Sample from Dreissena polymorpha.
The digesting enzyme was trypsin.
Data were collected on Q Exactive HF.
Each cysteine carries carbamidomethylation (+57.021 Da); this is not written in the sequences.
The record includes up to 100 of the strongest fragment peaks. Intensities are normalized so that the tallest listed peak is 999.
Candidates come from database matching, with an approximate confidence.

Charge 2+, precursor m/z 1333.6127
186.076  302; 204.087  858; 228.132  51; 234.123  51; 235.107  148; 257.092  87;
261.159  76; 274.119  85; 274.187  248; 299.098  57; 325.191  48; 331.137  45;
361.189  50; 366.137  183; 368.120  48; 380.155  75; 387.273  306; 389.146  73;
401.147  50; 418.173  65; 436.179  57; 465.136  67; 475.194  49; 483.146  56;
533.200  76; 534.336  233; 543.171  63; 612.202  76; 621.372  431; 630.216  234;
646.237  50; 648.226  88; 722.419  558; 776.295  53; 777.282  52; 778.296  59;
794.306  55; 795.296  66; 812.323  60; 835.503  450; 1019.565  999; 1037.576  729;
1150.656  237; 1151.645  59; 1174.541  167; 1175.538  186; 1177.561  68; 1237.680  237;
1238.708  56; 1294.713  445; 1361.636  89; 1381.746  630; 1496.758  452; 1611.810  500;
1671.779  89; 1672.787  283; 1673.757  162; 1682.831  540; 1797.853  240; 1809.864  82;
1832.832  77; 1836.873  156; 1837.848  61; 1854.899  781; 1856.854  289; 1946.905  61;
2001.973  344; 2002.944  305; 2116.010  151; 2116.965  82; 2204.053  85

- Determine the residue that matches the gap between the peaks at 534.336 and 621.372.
  The interval measures 87.036 and matches serine (S), residue mass 87.032.

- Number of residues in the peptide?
  It has 25 residues.

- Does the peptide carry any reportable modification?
  Yes, it carries oxidation on W18.

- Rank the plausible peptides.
  1. GDGSFSNFGDADDSGSLW[Oxidation]LTSFIVR, probability 90%

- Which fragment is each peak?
  274.19 -> y2 | 387.27 -> y3 | 534.34 -> y4 | 621.37 -> y5 | 722.42 -> y6 | 835.50 -> y7 | 1037.58 -> y8 | 1150.66 -> y9 | 1237.68 -> y10 | 1294.71 -> y11 | 1381.75 -> y12 | 1496.76 -> y13 | 1611.81 -> y14 | 1682.83 -> y15 | 1797.85 -> y16 | 1854.90 -> y17 | 2001.97 -> y18 | 2116.01 -> y19 | 1175.54 -> y21++ | 812.32 -> b8 | 1019.57 -> y8-H2O | 1836.87 -> y17-H2O | 1837.85 -> y17-NH3 | 299.10 -> b4-H2O | 533.20 -> b6-H2O | 648.23 -> b7-NH3 | 794.31 -> b8-H2O | 795.30 -> b8-NH3 | 235.11 -> internal SF | 261.16 -> internal FI | 436.18 -> internal SFSN

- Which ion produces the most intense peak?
  Ion: y8-H2O. m/z: 1019.565. Corresponds to the last 8 residues (WLTSFIVR), charge 1+ after loss of water.